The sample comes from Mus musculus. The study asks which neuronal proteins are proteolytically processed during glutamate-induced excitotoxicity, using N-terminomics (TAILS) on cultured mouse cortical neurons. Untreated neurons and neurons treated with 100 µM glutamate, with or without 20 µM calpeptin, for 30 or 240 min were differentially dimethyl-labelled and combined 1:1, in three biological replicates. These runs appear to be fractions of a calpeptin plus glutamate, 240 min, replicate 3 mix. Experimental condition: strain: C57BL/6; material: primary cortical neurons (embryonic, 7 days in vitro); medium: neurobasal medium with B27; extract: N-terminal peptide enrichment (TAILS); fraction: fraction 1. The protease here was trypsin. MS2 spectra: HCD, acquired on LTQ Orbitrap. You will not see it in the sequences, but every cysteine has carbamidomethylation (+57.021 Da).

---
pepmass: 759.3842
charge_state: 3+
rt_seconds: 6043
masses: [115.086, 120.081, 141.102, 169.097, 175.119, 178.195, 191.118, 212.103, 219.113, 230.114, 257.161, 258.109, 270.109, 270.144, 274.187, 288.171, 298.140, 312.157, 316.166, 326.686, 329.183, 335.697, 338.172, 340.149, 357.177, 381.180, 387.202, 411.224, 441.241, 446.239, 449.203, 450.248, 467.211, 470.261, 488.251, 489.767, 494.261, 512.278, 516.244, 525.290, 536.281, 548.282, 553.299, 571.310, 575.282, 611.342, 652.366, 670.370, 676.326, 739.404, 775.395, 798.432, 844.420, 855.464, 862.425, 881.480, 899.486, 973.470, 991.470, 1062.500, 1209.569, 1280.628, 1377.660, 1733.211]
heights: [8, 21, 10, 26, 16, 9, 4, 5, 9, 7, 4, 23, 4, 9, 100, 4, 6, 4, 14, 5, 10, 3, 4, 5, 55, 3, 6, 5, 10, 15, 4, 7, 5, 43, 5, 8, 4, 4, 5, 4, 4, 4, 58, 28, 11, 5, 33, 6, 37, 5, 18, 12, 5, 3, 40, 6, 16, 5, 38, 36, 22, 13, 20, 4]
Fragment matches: {"115.086": "a1", "120.081": "F immonium", "141.102": "int PA-28", "169.097": "int PA", "175.119": "y1", "191.118": "int AF-28", "219.113": "int AF", "230.114": "a2", "257.161": "y2-17", "258.109": "b2", "270.144": "int TPA", "274.187": "y2", "316.166": "int PAF", "329.183": "a3", "340.149": "b3-17", "357.177": "b3", "387.202": "int PAFA", "446.239": "y4", "470.261": "b4", "516.244": "int PAFAE", "553.299": "b5-18", "571.310": "b5", "575.282": "y5", "652.366": "b6-18", "670.370": "b6", "676.326": "y6", "775.395": "y7", "798.432": "b7", "844.420": "y8-18", "862.425": "y8", "881.480": "b8-18", "899.486": "b8", "973.470": "y9-18", "991.470": "y9", "1062.500": "y10", "1209.569": "y11", "1280.628": "y12", "1377.660": "y13"}
Assignment: [Dimethyl]-NDVITVQTPAFAESVTEGDVR (0.90)
Intensity explained: 86% | Bonds covered: 18 of 20